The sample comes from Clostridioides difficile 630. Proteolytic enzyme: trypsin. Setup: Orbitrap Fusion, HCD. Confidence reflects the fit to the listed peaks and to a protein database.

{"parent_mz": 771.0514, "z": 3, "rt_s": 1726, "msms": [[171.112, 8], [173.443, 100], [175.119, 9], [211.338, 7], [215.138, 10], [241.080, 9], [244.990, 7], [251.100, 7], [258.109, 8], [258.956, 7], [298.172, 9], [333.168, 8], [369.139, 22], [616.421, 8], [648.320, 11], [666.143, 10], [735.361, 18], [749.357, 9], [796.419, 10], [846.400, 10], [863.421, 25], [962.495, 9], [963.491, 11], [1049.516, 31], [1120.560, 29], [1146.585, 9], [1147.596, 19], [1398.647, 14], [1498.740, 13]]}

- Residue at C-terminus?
  R, that is, arginine.

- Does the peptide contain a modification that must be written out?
  The answer is no.

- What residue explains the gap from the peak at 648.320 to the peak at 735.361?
  A difference of 87.041 is observed; it matches serine (S), residue mass 87.032.

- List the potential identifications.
  QEQLTTIVDYASVQSSEKER (very strong, 99%)

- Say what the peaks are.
  y9+ at 1049.516 | y10+ at 1120.560 | y7+ at 863.421 | b3-NH3+ at 369.139 | y6+ at 735.361 | y12+ at 1398.647 | y17++ at 963.491 | y5+ at 648.320 | y7-NH3+ at 846.400 | b7-H2O+ at 796.419 | internal LT at 215.138 | y8+ at 962.495 | y13++ at 749.357 | b2-NH3+ at 241.080 | y1+ at 175.119 | b2+ at 258.109

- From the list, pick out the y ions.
  y1, y5, y6, y7, y8, y9, y10, y12, y13 and y17.

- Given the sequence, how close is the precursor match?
  Theoretical m/z 771.0519; mass error -0.7 ppm.

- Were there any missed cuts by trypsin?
  Number missed: 1, directly after K18.